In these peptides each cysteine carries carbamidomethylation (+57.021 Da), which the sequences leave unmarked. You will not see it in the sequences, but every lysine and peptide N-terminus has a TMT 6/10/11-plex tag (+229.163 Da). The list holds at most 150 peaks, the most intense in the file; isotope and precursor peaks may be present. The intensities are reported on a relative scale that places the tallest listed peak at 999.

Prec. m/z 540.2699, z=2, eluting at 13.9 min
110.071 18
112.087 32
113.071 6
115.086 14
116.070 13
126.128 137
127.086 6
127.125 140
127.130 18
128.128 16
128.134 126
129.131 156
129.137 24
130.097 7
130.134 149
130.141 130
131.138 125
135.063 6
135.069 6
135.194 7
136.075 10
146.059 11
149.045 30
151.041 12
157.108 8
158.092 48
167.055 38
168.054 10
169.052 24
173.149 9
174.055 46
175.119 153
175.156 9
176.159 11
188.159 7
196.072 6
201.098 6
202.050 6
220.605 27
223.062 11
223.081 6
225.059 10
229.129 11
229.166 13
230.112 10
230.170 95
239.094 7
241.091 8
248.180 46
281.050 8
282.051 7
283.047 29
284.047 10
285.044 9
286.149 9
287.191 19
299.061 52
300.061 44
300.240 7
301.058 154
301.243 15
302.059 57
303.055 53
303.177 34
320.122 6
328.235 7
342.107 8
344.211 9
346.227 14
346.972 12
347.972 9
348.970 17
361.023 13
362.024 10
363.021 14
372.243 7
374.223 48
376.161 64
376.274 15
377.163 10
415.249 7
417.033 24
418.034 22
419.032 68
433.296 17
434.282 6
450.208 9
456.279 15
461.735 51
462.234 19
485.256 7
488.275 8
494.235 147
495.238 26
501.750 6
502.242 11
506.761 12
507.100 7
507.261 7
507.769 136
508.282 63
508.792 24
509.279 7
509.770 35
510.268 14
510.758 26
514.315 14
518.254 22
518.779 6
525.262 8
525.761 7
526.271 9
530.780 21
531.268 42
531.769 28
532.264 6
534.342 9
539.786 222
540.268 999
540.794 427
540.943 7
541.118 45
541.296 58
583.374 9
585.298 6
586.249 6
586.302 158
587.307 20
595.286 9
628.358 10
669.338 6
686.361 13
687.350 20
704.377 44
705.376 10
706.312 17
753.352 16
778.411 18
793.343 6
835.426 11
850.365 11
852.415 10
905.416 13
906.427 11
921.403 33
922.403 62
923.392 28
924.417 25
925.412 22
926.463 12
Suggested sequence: GSPDTW[+31.9898]R
ID confidence: good, 90%
PTMs: dioxidation on W6
Molecular formula: C43[13C]4H71N12[15N]O16
Theoretical neutral mass: 1078.5246 Da
Bond coverage: 5 of 6
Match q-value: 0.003
Neutral mass: 1078.525 Da
Residues the ladder does not order: P3-D4
Peak identities: imm(R-17) at 112.087, tag reporter at 126.128, tag reporter at 127.125, tag reporter at 127.130, tag reporter at 128.128, tag reporter at 128.134, tag reporter at 129.131, tag reporter at 129.137, tag reporter at 130.134, tag reporter at 130.141, tag reporter at 131.138, y1-18 at 157.108, y1-17 at 158.092, y1 at 175.119, whole tag at 230.170, b1 at 287.191, a2 at 346.227, b2 at 374.223, y2-17 at 376.161, y2-17+i at 377.163, y3 at 494.235, y3+i at 495.238, precursor-18(2+) at 531.268, precursor-18(2+)+i at 531.769, precursor(2+) at 540.268, b4 at 586.302, b4+i at 587.307, b5-18 at 669.338, b5 at 687.350, y5 at 706.312, y6 at 793.343, b6 at 905.416

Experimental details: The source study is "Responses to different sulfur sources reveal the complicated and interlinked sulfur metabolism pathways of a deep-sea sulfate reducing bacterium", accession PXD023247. Source organism: Oceanidesulfovibrio marinus. Sample conditions: run type: fraction series; strain: CS1; material: cells. The protease here was trypsin. Fragmentation was carried out by HCD, with Q Exactive Plus as the instrument.